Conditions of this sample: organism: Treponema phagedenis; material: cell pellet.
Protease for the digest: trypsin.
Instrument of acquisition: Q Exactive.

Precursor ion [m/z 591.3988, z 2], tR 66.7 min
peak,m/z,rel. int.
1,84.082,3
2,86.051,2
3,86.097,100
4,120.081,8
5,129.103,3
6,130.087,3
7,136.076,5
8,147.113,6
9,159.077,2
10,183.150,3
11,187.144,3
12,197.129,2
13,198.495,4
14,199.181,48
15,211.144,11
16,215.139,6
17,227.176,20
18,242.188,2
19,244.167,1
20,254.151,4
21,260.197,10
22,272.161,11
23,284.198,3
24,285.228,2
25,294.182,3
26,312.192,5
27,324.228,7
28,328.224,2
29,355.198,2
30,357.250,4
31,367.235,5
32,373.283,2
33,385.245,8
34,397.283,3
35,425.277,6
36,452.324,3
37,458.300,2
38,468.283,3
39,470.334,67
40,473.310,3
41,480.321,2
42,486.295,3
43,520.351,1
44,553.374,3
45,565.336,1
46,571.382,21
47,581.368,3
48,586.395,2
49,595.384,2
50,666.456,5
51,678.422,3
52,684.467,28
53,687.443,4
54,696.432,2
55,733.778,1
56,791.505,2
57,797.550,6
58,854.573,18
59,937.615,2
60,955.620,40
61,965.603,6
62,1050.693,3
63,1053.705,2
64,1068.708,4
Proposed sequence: ILTGILTPLIK (very high, 99%)
Modified residues: none | Calculated monoisotopic mass: 1180.7795 Da | Precursor error: +3.0 ppm | Intensity explained: 88% | Bonds covered: 10 of 10 | Protein match: Signal recognition particle-docking protein FtsY (ftsY, A0A0B7GXF9) | Observed mass: 1180.783 Da | Residues whose order the peaks leave open: none
Identified fragments:
- 84.082: imm. K-NH3
- 86.097: imm. L/I
- 129.103: y1-H2O+
- 130.087: y1-NH3+
- 147.113: y1+
- 159.077: internal TG
- 183.150: internal PL-CO
- 187.144: internal LT-CO
- 197.129: internal LT-H2O
- 199.181: a2+
- 211.144: internal PL
- 215.139: internal LT
- 227.176: b2+
- 242.188: y2-H2O+
- 254.151: internal LTG-H2O
- 260.197: y2+
- 272.161: internal LTG
- 284.198: internal GIL
- 294.182: internal LTP-H2O
- 312.192: internal LTP
- 324.228: internal PLI
- 328.224: b3+
- 357.250: a4+
- 367.235: b4-H2O+
- 373.283: y3+
- 385.245: b4+
- 425.277: internal ILTP
- 452.324: y4-H2O+
- 470.334: y4+
- 480.321: b5-H2O+
- 553.374: y5-H2O+
- 571.382: y5+
- 666.456: y6-H2O+
- 684.467: y6+
- 791.505: b8-H2O+
- 797.550: y7+
- 854.573: y8+
- 937.615: y9-H2O+
- 955.620: y9+
- 1050.693: y10-H2O+
- 1068.708: y10+